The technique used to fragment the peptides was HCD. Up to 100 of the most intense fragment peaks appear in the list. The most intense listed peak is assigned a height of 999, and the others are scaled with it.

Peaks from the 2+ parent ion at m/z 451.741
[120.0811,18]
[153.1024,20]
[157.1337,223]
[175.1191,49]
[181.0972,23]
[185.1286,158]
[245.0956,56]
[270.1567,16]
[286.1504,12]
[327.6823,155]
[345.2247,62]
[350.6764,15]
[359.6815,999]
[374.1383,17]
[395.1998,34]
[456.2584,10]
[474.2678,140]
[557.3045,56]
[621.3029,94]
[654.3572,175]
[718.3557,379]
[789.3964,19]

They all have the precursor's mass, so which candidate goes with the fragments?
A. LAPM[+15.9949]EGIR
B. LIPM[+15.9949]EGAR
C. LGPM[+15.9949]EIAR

Candidate A. Per candidate, the matched b and y ions number 9 for A, 3 for B and 3 for C.

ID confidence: confident, 99%
Peak identities: a2 157.1337 | y1 175.1191 | b2 185.1286 | internal PM[+15.9949] 245.0956 | y6-CH4SO++ 327.6823 | y3 345.2247 | y6-H2O++ 350.6764 | y6++ 359.6815 | internal PM[+15.9949]E 374.1383 | y7++ 395.1998 | y4-H2O 456.2584 | y4 474.2678 | y5-CH4SO 557.3045 | y5 621.3029 | y6-CH4SO 654.3572 | y6 718.3557 | y7 789.3964